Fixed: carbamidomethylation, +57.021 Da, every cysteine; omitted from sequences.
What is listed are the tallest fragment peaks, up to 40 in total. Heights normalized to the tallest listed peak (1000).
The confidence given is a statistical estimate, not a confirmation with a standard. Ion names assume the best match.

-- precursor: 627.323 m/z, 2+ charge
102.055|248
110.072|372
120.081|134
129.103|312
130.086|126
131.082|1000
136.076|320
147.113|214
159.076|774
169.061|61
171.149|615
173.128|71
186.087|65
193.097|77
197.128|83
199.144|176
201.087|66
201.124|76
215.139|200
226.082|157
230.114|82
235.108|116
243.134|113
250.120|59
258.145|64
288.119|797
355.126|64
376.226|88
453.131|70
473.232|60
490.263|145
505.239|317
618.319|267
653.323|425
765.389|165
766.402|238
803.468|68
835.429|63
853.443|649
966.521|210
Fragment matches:
* 147.113 = y1
* 376.226 = y3
* 490.263 = y4
* 653.323 = y5
* 766.402 = y6
* 853.443 = y7
* 966.521 = y8
* 159.076 = b2
* 288.119 = b3
* 129.103 = y1-H2O
* 130.086 = y1-NH3
* 258.145 = y2-NH3
* 473.232 = y4-NH3
* 835.429 = y7-H2O
* 131.082 = a2
* 618.319 = precursor-H2O^2+
* 173.128 = int(IS-CO)
* 201.087 = int(AE)
* 201.124 = int(IS)
* 215.139 = int(EI-CO)
* 230.114 = int(TQ)
* 243.134 = int(EI)
* 102.055 = E immonium
* 136.076 = Y immonium
Candidates:
  SAEISLYNTQK	confident
Modified residues: none
Molecular formula: C54H88N14O20
Calculated mass: 1252.6299 Da
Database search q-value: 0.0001
Protein match: Uncharacterized MscS family protein HP_0415 (HP_0415, O25170)
Location: 55-65
Measured neutral mass: 1252.631 Da
Order not shown by the fragments: S1-A2, T9-Q10

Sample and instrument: The sample: organism: Helicobacter pylori. Digest: trypsin.